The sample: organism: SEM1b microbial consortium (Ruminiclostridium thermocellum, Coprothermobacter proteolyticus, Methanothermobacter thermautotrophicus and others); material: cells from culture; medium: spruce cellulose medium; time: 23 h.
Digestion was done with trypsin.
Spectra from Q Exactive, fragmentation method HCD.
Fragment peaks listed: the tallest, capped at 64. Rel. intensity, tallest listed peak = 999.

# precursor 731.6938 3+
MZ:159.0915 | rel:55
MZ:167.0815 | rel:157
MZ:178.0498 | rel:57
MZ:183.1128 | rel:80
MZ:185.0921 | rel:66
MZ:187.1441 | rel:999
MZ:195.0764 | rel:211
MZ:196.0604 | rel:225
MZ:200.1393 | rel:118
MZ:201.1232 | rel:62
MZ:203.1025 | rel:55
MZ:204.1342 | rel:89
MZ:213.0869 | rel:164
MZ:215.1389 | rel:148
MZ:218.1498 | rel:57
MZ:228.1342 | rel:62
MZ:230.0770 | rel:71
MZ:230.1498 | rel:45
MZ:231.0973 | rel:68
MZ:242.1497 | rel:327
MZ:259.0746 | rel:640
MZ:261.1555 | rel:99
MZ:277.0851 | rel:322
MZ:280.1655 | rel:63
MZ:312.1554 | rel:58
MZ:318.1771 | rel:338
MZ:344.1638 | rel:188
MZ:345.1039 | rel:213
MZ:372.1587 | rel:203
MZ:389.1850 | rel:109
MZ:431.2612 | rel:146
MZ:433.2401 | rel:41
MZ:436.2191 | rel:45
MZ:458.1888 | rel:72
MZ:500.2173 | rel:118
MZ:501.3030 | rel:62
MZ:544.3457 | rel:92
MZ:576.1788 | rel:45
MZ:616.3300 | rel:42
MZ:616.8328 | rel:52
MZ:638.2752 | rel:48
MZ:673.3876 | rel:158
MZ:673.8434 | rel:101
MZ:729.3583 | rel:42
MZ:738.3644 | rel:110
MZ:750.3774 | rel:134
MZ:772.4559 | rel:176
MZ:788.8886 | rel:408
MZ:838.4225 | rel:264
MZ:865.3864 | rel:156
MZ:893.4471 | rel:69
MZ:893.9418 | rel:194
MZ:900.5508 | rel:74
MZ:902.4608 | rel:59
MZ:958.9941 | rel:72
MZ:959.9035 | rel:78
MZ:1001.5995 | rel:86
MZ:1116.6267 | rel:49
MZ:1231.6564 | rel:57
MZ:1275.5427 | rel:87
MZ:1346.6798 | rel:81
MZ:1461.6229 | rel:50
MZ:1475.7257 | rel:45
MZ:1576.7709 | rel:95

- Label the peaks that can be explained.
  204.1342 [y2], 261.1555 [y3], 318.1771 [y4], 431.2612 [y5], 544.3457 [y6], 673.3876 [y7], 772.4559 [y8], 900.5508 [y9], 1001.5995 [y10], 501.3030 [y10++], 1116.6267 [y11], 1231.6564 [y12], 616.3300 [y12++], 1346.6798 [y13], 673.8434 [y13++], 1475.7257 [y14], 738.3644 [y14++], 1576.7709 [y15], 788.8886 [y15++], 838.4225 [y16++], 958.9941 [y18++], 277.0851 [b2], 729.3583 [y14-H2O++], 893.4471 [y17-H2O++], 893.9418 [y17-NH3++], 213.0869 [b2-CH4SO], 259.0746 [b2-H2O], 372.1587 [b3-H2O], 500.2173 [b4-H2O], 183.1128 [VT-H2O internal], 200.1393 [QV-CO internal], 201.1232 [VT internal], 203.1025 [TE-CO internal], 228.1342 [QV internal], 230.1498 [TK internal], 231.0973 [TE internal], 242.1497 [IQ internal], 389.1850 [M[Oxidation]IQ internal], 616.8328 [y12++ isotope]

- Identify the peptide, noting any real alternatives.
  EM[Oxidation]IQVTEDDDTKVELLGGGK
Confidence: confident
Other candidates: none

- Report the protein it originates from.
  Methyl-coenzyme M reductase I subunit beta (mcrB, O27236, Methanothermobacter thermautotrophicus), residues 91 to 110.

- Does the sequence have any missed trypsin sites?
  1 (after K12).